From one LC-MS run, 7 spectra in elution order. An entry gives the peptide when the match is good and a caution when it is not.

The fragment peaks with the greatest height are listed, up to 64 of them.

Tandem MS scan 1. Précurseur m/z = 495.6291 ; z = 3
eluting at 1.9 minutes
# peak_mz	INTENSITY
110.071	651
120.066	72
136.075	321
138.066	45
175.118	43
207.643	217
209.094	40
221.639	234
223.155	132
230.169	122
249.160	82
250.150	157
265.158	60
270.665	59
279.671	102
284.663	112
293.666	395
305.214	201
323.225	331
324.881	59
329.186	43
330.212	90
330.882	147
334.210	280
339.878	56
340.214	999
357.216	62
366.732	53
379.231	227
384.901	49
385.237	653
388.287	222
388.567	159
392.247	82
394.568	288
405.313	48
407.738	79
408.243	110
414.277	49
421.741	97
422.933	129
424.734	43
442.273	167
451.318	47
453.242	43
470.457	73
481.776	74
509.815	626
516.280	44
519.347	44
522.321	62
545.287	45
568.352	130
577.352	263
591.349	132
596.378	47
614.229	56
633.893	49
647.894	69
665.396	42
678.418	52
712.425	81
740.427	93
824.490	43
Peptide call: (+304.21)-HGSK(+304.21)YLAT, probability 0.99
Formula: C55[13C]14H111N13[15N]4O18
Calculated mass: 1483.8644 Da
Explained intensity: 34%
Bond coverage: 7 of 7
Assignments: y1 at 120.066, b1 at 442.273, b1^2 at 221.639, b2^2 at 250.150, b3^2 at 293.666, b4^2 at 509.815, b5^2 at 591.349, b6^2 at 647.894, b3-H2O^2 at 284.663, a1 at 414.277, internal-GSK(+304.21)Y at 740.427, immonium H at 110.071, immonium Y at 136.075, intact tag at 305.214

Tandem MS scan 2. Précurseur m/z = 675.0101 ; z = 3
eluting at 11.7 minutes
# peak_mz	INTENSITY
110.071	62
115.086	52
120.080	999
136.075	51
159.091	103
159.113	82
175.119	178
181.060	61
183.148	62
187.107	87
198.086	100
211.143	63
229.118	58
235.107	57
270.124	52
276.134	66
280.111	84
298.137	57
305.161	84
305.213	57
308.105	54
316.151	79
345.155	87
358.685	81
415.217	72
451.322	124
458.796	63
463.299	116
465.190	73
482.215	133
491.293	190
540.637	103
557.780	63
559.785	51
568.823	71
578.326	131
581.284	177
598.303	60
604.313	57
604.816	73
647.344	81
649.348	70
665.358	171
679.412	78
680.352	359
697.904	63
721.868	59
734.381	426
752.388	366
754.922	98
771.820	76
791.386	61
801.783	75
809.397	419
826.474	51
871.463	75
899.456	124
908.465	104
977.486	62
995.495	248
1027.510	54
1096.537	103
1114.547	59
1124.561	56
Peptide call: (+304.21)-WSSSFQSVEVVC(+57.02)FR as its M+1 isotope, probability 0.99
Formula: C85[13C]7H137N21[15N]2O26S
Calculated mass: 2021.0001 Da
Explained intensity: 74%
Bond coverage: 12 of 13
Assignments: y1 at 175.119, y3 at 482.215, y4 at 581.284, y5 at 680.352, y6 at 809.397, y7 at 908.465, y8 at 995.495, b1 at 491.293, b2 at 578.326, b3 at 665.358, b4 at 752.388, b5 at 899.456, b6 at 1027.510, b7 at 1114.547, y2-NH3 at 305.161, y3-NH3 at 465.190, y6-H2O at 791.386, y8-H2O at 977.486, b3-H2O at 647.344, b4-H2O at 734.381, b7-H2O at 1096.537, a1 at 463.299, a5 at 871.463, internal-SV-CO at 159.113, internal-SV at 187.107, internal-VE at 229.118, internal-SF at 235.107, internal-FQ at 276.134, internal-C(+57.02)F-CO at 280.111, internal-SVE-H2O at 298.137, internal-C(+57.02)F at 308.105, internal-SVE at 316.151, internal-SVEV at 415.217, immonium F at 120.080, immonium W at 159.091, intact tag at 305.213

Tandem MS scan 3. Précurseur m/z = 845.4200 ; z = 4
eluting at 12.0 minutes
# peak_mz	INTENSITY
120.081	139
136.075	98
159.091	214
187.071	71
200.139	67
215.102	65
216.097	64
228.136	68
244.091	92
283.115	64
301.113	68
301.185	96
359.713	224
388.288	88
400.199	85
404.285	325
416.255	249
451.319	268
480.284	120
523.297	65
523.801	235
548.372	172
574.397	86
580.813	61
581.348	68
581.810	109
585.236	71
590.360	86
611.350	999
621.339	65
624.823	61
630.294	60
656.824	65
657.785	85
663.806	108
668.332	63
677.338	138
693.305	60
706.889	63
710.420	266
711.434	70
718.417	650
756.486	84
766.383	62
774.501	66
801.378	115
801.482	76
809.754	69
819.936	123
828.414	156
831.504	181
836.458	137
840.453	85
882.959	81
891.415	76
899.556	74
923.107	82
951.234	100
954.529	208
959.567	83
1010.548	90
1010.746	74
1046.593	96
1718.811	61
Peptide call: (+304.21)-VWQIQSC(+57.02)SALTGEGVQDGM(+15.99)NWVC(+57.02)K(+304.21) as its M+1 isotope, probability 0.90
Formula: C133[13C]14H231N35[15N]4O45S3
Calculated mass: 3376.6499 Da
Explained intensity: 43%
Bond coverage: 10 of 23
Assignments: y1 at 451.319, y2 at 611.350, y3 at 710.420, y5 at 1010.548, b1 at 404.285, b2 at 590.360, b3 at 718.417, b4 at 831.504, b5 at 959.567, b6 at 1046.593, y13-H2O^2 at 891.415, internal-GEG at 244.091, internal-QDG at 301.113, internal-NWV at 400.199, immonium W at 159.091

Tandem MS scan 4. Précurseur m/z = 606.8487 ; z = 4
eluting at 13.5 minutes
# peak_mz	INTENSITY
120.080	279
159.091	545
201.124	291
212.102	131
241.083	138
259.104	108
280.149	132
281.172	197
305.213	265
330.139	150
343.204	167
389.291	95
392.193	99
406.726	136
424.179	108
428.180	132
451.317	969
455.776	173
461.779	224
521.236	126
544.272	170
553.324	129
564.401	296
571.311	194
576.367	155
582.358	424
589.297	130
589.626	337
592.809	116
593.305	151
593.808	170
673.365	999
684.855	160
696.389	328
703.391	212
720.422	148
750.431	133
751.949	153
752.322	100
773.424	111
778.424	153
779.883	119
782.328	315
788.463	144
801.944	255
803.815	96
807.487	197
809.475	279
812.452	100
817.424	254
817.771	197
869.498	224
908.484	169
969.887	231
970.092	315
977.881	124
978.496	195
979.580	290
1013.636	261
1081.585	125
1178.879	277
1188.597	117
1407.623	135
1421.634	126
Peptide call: (+304.21)-LYDILGVPPGASENELK(+304.21) as its M+1 isotope, probability 0.90
Formula: C98[13C]14H181N21[15N]4O33
Calculated mass: 2422.3605 Da
Explained intensity: 26%
Bond coverage: 7 of 16
Assignments: y1 at 451.317, y2 at 564.401, y4 at 807.487, y10^2 at 673.365, b3 at 696.389, b4 at 809.475, b6 at 979.580, intact tag at 305.213

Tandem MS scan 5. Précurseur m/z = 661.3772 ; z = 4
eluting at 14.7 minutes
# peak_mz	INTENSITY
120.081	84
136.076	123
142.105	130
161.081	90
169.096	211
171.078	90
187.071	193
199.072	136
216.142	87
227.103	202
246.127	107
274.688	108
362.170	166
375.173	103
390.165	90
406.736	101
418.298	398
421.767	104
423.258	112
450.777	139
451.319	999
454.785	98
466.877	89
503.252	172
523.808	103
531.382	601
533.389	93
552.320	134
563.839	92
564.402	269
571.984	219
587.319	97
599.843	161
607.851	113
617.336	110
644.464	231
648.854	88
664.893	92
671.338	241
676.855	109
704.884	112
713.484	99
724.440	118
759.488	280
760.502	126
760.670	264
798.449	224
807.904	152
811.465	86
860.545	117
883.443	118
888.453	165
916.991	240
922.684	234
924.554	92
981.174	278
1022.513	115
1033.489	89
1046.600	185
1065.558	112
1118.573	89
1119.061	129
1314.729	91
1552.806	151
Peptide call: (+304.21)-ILIDTGEPAIPEYISC(+57.02)LK(+304.21) as its M+2 isotope, probability 0.99
Formula: C108[13C]14H200N22[15N]4O35S
Calculated mass: 2639.4741 Da
Explained intensity: 38%
Bond coverage: 11 of 17
Assignments: y1 at 451.319, y2 at 564.402, y3 at 724.440, y4 at 811.465, y5 at 924.554, b1 at 418.298, b2 at 531.382, b3 at 644.464, b4 at 759.488, b5 at 860.545, b7 at 1046.600, internal-PEY at 390.165, internal-IPEY at 503.252, internal-PAIPEY at 671.338, immonium Y at 136.076

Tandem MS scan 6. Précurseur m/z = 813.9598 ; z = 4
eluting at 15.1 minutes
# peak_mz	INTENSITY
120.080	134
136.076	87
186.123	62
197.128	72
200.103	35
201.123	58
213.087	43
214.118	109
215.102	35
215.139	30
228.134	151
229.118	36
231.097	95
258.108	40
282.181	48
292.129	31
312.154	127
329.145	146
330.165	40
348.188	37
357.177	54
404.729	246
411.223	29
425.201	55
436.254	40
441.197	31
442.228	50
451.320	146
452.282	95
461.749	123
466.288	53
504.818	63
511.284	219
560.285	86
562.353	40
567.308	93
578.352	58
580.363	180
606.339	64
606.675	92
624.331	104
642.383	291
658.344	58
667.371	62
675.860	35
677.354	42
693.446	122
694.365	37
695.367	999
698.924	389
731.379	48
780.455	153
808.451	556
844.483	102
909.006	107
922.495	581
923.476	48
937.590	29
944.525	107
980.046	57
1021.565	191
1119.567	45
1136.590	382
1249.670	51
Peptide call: (+304.21)-K(+304.21)AEAFQLYQEAAQLDMLLEK(+304.21) as its M+1 isotope, probability 0.99
Formula: C129[13C]21H242N28[15N]6O42S
Calculated mass: 3250.8093 Da
Explained intensity: 29%
Bond coverage: 13 of 19
Assignments: y1 at 451.320, y2 at 580.363, y3 at 693.446, b3 at 937.590, b4^2 at 504.818, b5^2 at 578.352, b6^2 at 642.383, b7^2 at 698.924, b8^2 at 780.455, b9^2 at 844.483, b10^2 at 909.006, b11^2 at 944.525, b12^2 at 980.046, y2-H2O at 562.353, internal-QEA at 329.145, internal-QLD at 357.177, immonium F at 120.080, immonium Y at 136.076

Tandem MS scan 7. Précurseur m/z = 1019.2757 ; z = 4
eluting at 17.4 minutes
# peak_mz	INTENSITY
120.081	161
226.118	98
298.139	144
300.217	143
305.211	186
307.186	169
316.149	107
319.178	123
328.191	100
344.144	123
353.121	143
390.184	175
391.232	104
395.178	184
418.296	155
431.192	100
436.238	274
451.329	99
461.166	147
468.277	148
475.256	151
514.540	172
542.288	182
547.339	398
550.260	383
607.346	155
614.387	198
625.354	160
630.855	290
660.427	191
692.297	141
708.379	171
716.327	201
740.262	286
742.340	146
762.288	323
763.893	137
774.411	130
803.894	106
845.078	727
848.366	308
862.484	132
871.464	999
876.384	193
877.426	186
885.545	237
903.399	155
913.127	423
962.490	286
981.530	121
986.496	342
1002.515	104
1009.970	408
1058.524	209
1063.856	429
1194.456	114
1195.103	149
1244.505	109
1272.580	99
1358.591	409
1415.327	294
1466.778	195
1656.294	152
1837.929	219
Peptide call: (+304.21)-LELPQYTSSDSDVESPYTLIDSLVLMPYC(+57.02)K(+304.21) as its M+2 isotope, probability 0.60
Assignments: y3 at 774.411, y4 at 871.464, y4^2 at 436.238, y5 at 1002.515, b1 at 418.296, b2 at 547.339, b3 at 660.427, b5 at 885.545

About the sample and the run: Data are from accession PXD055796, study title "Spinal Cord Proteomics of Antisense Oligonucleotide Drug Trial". Source organism: Homo sapiens. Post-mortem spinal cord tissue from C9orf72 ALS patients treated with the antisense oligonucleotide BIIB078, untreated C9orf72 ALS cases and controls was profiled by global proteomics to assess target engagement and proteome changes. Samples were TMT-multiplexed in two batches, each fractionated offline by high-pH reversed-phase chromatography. Conditions of this sample: run type: fraction series; material: spinal cord tissue; extract: high-pH reversed-phase peptide fraction; fraction: 05. Protein digestion was performed with trypsin. Mass spectrometer: Orbitrap Astral. Fragmentation method: HCD.